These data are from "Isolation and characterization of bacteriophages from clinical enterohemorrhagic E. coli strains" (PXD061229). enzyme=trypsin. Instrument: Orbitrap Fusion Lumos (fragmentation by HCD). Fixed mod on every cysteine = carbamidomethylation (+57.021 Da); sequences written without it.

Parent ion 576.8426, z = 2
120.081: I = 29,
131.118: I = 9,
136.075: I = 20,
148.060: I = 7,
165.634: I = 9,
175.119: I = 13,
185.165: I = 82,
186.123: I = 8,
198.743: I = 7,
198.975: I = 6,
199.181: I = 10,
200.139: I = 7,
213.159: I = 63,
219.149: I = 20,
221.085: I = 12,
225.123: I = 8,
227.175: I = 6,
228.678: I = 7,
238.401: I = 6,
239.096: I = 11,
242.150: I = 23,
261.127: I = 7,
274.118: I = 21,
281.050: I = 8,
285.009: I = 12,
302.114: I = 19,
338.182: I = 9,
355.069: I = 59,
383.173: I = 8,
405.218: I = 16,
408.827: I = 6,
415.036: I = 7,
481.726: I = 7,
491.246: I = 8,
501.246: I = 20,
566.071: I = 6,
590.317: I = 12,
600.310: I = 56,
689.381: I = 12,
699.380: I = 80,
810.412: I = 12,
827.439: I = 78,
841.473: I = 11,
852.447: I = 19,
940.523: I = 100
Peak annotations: y1+ 175.12, y2+ 338.18, y3+ 501.25, y4+ 600.31, y5+ 699.38, y6+ 827.44, y7+ 940.52, b2+ 213.16, y6-NH3+ 810.41, a2+ 185.17, int. LL-CO 199.18, int. LL 227.18, int. LQ 242.15, imm. Y 136.08
Peptide candidates:
  VLLQVVYYR: high, 99%
Modified residues: none
Chemical formula: C56H89N13O13
Share of listed intensity explained: 60%
Cleavages seen: 7 of 8
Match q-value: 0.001